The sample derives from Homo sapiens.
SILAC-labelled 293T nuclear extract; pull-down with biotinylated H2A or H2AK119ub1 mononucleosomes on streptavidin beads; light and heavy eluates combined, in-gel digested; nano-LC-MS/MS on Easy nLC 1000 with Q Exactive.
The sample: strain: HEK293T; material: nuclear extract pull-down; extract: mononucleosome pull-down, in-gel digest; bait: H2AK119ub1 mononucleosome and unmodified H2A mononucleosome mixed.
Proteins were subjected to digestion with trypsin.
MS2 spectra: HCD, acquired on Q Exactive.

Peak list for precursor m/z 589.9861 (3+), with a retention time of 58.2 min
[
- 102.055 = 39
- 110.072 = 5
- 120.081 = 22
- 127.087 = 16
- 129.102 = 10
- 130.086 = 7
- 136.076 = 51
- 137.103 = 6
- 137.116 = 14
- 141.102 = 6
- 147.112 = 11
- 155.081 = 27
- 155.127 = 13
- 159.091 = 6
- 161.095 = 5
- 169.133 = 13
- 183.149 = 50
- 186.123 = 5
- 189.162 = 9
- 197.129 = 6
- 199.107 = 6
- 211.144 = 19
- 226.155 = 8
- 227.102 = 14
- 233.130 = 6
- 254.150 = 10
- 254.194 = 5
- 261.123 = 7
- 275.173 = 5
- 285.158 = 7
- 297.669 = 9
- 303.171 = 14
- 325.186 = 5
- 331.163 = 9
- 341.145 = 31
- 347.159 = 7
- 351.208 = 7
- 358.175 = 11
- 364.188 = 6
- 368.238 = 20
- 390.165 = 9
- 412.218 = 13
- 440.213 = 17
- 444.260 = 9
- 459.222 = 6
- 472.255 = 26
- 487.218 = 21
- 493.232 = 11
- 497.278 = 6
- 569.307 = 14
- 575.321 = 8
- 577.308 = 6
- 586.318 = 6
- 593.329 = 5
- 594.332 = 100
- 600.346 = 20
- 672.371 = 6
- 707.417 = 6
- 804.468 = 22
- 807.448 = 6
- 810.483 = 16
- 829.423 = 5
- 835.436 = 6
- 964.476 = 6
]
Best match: GPVFAPPYEPLPE(me)NVK (very weak, 35%) / another sequence or form (moderate, 65%)
Precursor neutral mass: 1766.936 Da
Fragment assignments: 147.112 y1, 155.081 b2, 254.150 b3, 472.255 b5, 569.307 b6, 829.423 b8, 129.102 y1-H2O, 130.086 y1-NH3, 127.087 a2, 226.155 a3, 444.260 a5, 358.175 internal PPY, 390.165 internal PYE, 487.218 internal PPYE, 102.055 imm E, 120.081 imm F, 136.076 imm Y